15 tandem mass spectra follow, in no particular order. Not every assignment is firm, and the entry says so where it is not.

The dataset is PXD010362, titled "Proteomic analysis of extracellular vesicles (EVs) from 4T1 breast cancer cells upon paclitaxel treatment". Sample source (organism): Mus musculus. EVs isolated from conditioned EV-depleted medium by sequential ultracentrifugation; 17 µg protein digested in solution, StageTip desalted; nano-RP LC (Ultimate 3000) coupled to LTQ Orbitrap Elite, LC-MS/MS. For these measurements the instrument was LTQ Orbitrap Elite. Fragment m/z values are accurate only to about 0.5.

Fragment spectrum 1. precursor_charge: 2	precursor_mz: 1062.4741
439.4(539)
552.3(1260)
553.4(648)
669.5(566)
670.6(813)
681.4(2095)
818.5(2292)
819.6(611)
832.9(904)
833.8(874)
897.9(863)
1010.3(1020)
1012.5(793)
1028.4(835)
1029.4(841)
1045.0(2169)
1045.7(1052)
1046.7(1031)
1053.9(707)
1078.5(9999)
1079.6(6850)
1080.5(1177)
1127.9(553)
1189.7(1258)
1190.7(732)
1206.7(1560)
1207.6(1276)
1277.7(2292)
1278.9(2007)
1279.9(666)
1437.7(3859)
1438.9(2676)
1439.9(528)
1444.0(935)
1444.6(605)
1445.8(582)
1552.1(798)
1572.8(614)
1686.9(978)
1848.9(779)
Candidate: GGSEENLC(+57.02)AQPYHEIYTR
Confidence in the match: confident, 99%
Could also be: nothing close
Modified residues: carbamidomethylation on C8
Elemental formula: C90H134N26O32S
Source protein: Lymphocyte antigen 75 (Ly75, Q60767)
Residues whose order the peaks leave open: G1-E4, N6-L7, P11-Y12, T17-R18
Ion assignments: {"y3": 439.4, "y4": 552.3, "y5": 681.4, "y6": 818.5, "y6 isotope": 819.6, "y13^2": 832.9, "y14^2": 897.9, "b10-H2O": 1028.4, "b10-NH3": 1029.4, "y8": 1078.5, "y8 isotope": 1079.6, "y9": 1206.7, "y9 isotope": 1207.6, "y10": 1277.7, "y11": 1437.7, "y11 isotope": 1438.9, "b14": 1572.8, "b16": 1848.9}

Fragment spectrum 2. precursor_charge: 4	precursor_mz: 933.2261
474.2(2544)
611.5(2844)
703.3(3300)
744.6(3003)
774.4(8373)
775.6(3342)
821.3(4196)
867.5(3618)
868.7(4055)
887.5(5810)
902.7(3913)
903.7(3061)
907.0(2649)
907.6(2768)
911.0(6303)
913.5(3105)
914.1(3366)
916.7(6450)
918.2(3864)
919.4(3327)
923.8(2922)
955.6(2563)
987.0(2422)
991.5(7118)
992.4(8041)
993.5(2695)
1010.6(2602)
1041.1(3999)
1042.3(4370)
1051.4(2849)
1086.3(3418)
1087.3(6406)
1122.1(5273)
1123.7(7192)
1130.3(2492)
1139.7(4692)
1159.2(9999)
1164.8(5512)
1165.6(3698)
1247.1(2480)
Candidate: no peptide assigned

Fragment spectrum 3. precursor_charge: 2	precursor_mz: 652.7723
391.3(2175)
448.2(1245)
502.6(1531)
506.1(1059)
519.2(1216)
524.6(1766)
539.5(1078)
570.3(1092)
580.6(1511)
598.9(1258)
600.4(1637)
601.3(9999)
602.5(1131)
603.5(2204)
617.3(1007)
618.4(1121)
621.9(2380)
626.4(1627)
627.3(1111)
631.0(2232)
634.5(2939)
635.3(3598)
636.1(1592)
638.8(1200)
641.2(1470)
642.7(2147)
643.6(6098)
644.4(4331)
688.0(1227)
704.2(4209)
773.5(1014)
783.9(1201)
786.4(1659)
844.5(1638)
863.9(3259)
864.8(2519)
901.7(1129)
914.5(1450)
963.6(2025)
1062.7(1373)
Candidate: unknown

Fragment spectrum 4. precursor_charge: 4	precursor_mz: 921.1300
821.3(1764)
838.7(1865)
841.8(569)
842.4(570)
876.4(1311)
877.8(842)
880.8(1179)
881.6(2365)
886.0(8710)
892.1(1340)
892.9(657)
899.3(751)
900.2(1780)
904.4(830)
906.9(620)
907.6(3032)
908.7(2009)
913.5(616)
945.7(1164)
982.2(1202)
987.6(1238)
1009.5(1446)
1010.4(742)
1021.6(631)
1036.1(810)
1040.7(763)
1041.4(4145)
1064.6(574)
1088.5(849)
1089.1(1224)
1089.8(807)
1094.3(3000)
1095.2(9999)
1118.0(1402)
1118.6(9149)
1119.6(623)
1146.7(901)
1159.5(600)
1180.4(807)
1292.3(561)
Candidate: no reliable match

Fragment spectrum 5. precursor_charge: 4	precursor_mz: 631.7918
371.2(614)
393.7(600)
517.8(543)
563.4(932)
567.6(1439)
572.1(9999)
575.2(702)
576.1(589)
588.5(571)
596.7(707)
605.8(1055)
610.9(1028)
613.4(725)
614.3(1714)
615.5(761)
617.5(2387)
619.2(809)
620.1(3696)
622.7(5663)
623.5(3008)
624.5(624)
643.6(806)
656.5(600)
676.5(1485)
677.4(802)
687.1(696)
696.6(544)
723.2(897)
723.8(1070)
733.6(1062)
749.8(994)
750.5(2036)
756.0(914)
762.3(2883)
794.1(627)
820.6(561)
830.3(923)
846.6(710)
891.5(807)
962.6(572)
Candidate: none found

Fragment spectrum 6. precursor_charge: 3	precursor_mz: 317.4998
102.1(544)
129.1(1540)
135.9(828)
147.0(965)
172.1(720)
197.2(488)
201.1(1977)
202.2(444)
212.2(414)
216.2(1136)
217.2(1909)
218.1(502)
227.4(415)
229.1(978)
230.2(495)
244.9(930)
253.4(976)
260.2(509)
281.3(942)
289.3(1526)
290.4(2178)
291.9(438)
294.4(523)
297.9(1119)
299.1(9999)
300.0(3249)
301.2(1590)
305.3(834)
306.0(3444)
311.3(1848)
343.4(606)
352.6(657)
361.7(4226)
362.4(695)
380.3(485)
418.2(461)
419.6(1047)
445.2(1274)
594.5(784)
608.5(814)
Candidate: unidentified

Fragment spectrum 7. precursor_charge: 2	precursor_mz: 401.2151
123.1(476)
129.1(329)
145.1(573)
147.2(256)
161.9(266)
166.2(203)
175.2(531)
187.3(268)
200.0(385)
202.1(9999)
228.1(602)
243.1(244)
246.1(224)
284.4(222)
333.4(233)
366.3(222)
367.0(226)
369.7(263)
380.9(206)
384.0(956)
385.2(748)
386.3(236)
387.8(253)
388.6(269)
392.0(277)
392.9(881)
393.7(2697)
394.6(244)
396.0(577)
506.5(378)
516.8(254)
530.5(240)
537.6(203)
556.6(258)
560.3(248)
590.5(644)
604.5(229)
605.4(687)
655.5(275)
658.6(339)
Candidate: unknown

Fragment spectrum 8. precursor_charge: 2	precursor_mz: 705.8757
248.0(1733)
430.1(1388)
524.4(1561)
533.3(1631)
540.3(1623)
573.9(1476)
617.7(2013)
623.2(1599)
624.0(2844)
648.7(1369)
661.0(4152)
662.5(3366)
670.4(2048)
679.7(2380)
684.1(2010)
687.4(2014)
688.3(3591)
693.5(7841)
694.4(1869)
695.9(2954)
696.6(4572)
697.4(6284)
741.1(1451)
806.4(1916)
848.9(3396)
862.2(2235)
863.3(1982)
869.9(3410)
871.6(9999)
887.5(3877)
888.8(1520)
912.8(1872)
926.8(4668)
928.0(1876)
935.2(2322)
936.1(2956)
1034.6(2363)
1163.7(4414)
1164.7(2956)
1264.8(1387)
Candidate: unknown

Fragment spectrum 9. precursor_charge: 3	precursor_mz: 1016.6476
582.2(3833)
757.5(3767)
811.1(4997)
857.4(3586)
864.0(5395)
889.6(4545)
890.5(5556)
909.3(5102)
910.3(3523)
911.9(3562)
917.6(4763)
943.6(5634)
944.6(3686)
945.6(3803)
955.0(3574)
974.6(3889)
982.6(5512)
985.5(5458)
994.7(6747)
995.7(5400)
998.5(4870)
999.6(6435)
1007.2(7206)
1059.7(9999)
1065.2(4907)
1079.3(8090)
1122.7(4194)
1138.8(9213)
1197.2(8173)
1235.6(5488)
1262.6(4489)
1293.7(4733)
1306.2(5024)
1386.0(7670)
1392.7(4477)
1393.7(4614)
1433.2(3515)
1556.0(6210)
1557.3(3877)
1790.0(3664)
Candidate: none found

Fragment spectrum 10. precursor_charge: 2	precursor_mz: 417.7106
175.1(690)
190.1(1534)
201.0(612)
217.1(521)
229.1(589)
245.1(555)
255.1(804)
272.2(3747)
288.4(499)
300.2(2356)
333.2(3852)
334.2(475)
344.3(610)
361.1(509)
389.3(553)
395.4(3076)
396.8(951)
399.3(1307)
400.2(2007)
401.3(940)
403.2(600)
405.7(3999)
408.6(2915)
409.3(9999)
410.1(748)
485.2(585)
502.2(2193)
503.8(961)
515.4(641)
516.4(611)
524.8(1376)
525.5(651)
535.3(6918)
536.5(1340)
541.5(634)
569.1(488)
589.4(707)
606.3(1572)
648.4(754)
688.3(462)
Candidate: NNC(+57.02)LSVK
Confidence in the match: confident, 98%
Could also be: nothing close
Modified residues: carbamidomethylation on C3
Elemental formula: C33H59N11O12S
Residues whose order the peaks leave open: S5-V6
Ion assignments: {"a2": 201.0, "y3": 333.2, "b3": 389.3, "prec-H2O^2": 408.6, "b4-NH3": 485.2, "b4": 502.2, "y5": 606.3, "b6": 688.3}

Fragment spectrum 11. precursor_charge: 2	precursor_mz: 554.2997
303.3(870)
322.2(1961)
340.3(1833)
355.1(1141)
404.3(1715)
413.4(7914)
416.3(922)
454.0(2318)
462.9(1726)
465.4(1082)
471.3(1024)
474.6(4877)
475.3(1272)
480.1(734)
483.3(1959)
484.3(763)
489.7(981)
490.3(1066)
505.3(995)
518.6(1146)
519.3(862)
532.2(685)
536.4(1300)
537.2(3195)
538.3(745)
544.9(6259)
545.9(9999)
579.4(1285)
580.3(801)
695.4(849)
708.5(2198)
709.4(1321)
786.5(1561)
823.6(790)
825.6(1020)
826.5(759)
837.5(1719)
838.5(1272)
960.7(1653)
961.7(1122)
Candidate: no peptide assigned

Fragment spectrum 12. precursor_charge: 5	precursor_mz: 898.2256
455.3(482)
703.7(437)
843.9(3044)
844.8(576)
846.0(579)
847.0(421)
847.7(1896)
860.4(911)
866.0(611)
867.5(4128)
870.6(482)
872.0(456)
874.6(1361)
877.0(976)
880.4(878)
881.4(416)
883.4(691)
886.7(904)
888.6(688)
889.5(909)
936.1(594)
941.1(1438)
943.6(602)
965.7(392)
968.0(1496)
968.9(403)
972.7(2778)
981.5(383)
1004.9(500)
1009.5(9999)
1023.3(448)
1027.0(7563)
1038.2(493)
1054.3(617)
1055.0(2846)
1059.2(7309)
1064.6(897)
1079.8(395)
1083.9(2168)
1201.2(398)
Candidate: unassigned

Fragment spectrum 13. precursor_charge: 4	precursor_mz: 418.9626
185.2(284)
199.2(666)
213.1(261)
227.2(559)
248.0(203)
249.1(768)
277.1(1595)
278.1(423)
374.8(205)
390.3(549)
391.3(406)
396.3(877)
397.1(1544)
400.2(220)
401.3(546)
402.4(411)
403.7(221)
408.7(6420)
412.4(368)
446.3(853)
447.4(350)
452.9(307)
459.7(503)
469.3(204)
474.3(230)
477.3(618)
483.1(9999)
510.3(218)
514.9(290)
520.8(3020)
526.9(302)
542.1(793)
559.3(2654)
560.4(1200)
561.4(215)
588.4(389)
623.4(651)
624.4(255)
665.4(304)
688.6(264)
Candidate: unidentified

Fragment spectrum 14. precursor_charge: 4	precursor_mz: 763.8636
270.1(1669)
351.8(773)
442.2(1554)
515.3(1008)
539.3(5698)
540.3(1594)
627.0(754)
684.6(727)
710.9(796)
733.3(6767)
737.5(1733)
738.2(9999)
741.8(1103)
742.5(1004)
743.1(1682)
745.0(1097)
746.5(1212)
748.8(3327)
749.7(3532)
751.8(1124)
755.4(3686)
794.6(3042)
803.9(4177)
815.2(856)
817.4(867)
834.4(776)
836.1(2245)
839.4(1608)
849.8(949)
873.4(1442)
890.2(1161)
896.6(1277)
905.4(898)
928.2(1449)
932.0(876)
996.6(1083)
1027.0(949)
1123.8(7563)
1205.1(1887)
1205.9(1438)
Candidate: no confident match

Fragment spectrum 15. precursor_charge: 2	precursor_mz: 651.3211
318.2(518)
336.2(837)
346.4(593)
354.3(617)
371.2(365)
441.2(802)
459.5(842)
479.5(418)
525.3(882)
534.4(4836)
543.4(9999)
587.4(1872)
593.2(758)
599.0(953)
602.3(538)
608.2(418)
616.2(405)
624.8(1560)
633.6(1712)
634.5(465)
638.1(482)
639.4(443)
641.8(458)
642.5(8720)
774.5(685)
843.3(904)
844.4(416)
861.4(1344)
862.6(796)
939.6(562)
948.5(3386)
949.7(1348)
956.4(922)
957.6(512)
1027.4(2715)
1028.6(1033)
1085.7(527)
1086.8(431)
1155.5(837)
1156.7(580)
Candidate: YGDKM(+15.99)LRM(+15.99)QK
Confidence in the match: leaning, 65%
Could also be: nothing close
Ion assignments: {"b3-H2O": 318.2, "b3": 336.2, "y5^2": 346.4, "b5-H2O": 593.2, "prec-H2O^2": 642.5, "b8": 1027.4, "b8 isotope": 1028.6, "b9": 1155.5}